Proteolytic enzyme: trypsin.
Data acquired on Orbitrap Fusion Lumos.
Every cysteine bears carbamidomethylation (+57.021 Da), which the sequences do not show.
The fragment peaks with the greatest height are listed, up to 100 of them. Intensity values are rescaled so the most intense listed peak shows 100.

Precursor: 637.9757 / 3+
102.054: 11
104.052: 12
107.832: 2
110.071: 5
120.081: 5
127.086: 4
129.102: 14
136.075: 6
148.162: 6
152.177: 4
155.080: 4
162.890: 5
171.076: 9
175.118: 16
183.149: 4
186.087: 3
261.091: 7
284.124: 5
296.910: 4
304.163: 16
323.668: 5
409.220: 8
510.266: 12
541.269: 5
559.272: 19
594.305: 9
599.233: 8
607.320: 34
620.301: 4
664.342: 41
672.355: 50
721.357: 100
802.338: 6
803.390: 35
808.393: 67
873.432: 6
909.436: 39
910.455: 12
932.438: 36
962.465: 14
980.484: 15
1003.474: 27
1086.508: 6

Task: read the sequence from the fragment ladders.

Precursor m/z 637.9757, charge 3+, neutral mass 1910.905 Da.

Series: y; read from: C-terminus; start: water plus a proton (19.018):
y1 175.118: +156.100 = R
y3 409.220: +234.102 = possibly A + Y, or F + S, or H + P
y4 510.266: +101.046 = T
y5 607.320: +97.054 = P
y6 664.342: +57.022 = G
y7 721.357: +57.015 = G
y8 808.393: +87.036 = S
y9 909.436: +101.043 = T
y10 980.484: +71.048 = A
Step from the final y ion to the whole peptide (MH+): 931.43 = a gap, left open

b ladder, starting at 1.007 for a proton, read from the N-terminus:
b? 559.272: +558.265 = a gap, left open
b? 672.355: +113.083 = L/I
b? 803.390: +131.035 = M
b? 932.438: +129.048 = E
b? 1003.474: +71.036 = A

Partial sequence: <gap 558.265>LMEATSGGPT<gap 234.102>R. L stands for leucine or isoleucine, which have the same mass.

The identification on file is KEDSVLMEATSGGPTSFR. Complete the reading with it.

KEDSV accounts for the 558.265 gap (calc. 558.265).
SF accounts for the 234.102 gap (calc. 234.100).
Whole peptide: calculated 1910.904 Da, measured 1910.905.

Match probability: 99%
Marked peaks:
102.05 E immonium
104.05 M immonium
120.08 F immonium
127.09 int. GP-CO
155.08 int. GP
175.12 y1
261.09 int. ME
304.16 y5^2
323.67 y6-H2O^2
409.22 y3
510.27 y4
559.27 b5
607.32 y5
664.34 y6
672.36 b6
721.36 y7
803.39 b7
808.39 y8
909.44 y9
932.44 b8
962.47 y10-H2O
980.48 y10
1003.47 b9
1086.51 b10-H2O